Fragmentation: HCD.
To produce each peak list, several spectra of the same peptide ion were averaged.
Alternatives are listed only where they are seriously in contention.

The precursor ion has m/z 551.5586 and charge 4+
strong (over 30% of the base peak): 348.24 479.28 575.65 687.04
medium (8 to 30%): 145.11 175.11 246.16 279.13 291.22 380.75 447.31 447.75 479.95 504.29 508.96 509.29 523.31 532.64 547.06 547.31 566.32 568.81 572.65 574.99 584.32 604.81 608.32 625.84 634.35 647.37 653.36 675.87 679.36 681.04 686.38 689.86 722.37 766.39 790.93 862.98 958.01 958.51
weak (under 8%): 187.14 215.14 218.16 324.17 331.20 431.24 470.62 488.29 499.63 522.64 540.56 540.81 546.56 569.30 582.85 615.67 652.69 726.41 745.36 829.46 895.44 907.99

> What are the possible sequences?
[iTRAQ4plex]-TIEK[iTRAQ4plex]FEK[iTRAQ4plex]ESAEMGK[iTRAQ4plex], firm

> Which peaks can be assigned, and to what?
145.11	tag ion
218.16	a1
246.16	b1
291.22	y1
348.24	y2
380.75	b4(2+)
479.28	y3
479.95	b8(3+)
488.29	b3
508.96	b9(3+)
509.29	b9(3+) iso1
532.64	b10(3+)
547.06	precursor-H2O(4+)
547.31	precursor-NH3(4+)
572.65	y11(3+)
575.65	b11(3+)
584.32	y8(2+)
608.32	y4
615.67	y12(3+)
653.36	y13(3+)
679.36	y5
722.37	y10(2+)
766.39	y6
862.98	b11(2+)
895.44	y7